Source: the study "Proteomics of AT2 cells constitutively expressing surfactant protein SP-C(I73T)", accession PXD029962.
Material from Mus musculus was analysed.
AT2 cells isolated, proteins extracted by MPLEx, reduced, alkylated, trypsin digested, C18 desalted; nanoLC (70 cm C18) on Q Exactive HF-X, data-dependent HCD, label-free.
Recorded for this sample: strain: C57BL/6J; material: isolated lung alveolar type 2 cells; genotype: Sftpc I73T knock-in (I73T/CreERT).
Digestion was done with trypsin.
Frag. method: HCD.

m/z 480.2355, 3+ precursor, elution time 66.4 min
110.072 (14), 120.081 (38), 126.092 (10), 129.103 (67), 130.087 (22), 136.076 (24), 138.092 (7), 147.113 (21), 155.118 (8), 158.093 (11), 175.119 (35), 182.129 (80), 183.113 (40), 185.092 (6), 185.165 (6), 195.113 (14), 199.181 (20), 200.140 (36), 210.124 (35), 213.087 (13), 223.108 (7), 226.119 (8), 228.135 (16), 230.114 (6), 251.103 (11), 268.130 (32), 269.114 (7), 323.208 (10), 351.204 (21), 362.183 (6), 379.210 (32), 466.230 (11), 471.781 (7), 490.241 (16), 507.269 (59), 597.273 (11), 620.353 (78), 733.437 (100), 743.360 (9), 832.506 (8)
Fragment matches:
y1: 147.113
y3: 351.204
y4: 466.230
y5: 597.273
b7: 743.360
y1-17: 130.087
a2: 129.103
imm F: 120.081
Possible peptides:
#1 VGDKEVDVMDGFK, probability 90%
Mods: none | Share of listed intensity explained: 21% | Protein: Dynein axonemal heavy chain 5 (Dnah5, Q8VHE6) | Residues: 3676-3688 | Residues the ladder does not order: V1-D7, G11-F12
Likely interfering peptide: QVIIQGFR [z=2] - y1 175.119, b2 228.135, y3 379.210, y4 507.269, y5 620.353, y6 733.437, y7 832.506